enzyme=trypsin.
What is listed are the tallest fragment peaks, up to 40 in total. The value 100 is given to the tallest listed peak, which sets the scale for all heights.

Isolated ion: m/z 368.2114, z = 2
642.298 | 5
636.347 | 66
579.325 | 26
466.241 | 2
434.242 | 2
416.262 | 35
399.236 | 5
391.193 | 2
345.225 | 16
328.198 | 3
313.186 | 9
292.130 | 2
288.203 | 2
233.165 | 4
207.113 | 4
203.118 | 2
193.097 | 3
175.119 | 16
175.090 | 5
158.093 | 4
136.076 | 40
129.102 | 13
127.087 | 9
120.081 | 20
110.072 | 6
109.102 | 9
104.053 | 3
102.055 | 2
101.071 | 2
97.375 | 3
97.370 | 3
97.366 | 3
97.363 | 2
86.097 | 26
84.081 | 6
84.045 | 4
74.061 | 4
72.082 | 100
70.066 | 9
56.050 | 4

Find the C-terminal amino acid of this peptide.
Arginine, written R.

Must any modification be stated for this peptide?
Modifications to report: none.

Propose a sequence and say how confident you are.
1. VGYAGLR, 99%

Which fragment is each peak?
175.119: y1 | 288.203: y2 | 345.225: y3 | 416.262: y4 | 579.325: y5 | 636.347: y6 | 391.193: b4 | 158.093: y1-NH3 | 328.198: y3-NH3 | 399.236: y4-NH3 | 129.102: a2 | 292.130: internal-GYA | 72.082: imm V | 86.097: imm L/I | 136.076: imm Y

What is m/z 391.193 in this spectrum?
For m/z 391.193, the assignment is b4: the first 4 residues (VGYA), charge 1+.

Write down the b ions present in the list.
b4.

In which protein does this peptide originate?
Laminin subunit alpha-1 (A0A5K4FDV5), residues 1786 to 1792.

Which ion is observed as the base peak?
The peak at m/z 72.082 is the ion imm V, which here means the immonium ion of valine.